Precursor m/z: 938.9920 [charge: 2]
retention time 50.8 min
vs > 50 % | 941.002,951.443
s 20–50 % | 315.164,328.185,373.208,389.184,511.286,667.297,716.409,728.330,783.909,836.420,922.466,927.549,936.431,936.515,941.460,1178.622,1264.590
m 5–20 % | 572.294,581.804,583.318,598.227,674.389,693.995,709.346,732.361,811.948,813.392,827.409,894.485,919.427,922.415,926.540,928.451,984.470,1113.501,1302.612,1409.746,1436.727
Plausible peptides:
1. DVLLEEHDPIWLELR - 0.90
Modified residues: none
Formula: C86H133N21O26
Theoretical neutral mass: 1875.9731 Da
Mass error: -1.9 ppm
Share of listed intensity explained: 24%
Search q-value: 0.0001
Measured neutral mass: 1875.969 Da
Residues the ladder does not order: D1-L3, P9-I10, W11-R15
Assigned peaks: 716.409 (y5), 926.540 (y7), 1178.622 (y9), 1436.727 (y11), 328.185 (b3), 836.420 (b7), 951.443 (b8), 572.294 (b10-H2O²⁺)

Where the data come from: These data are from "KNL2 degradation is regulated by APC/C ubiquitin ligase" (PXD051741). In terms of species, the sample is from Arabidopsis thaliana. Sample conditions: extract: IgG bead affinity purification, in-gel tryptic digest. enzyme=trypsin. Measured on maXis.